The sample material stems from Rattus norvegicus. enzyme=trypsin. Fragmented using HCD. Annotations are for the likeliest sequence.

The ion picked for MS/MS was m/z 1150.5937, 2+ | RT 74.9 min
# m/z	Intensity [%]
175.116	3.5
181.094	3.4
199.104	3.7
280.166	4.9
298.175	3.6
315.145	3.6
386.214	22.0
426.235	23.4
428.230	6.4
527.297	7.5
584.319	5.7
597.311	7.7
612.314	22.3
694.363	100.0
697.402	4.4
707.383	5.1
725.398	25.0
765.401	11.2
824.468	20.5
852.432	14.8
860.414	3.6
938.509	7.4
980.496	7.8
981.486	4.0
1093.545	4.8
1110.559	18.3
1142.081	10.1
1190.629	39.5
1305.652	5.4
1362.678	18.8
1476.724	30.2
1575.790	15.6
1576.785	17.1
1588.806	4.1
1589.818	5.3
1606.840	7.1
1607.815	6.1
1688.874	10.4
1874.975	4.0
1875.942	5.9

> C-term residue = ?
The residue is arginine (R).

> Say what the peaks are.
y(3) +PNR at 386.214, y(5) +PN at 597.311, y(6) +P at 694.363, y(7) +A at 765.401, y(8) +S at 852.432, y(9) +Q at 980.496, y(11) +PL at 1190.629, y(12) +D at 1305.652, y(13) +G at 1362.678, y(14) +N at 1476.724, y(15) +V at 1575.790, y(16) +L at 1688.874, b(3) +PTV at 298.175, b(4) +Q at 426.235, b(5) +W at 612.314, b(6) +L at 725.398, b(7) +V at 824.468, b(8) +N at 938.509, b(10) +GD at 1110.559, b(3)-18 at 280.166, b(6)-18 at 707.383, b(15)-18 at 1588.806, a(5) at 584.319, a(6) at 697.402, precursor-17^2 at 1142.081, internal-QW at 315.145, internal-QWL at 428.230, internal-VQWL at 527.297, y(15) iso1 at 1576.785, b(15)-18 iso1 at 1589.818

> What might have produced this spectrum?
  PTVQWLVNGDPLQSAPPNPNR | 99%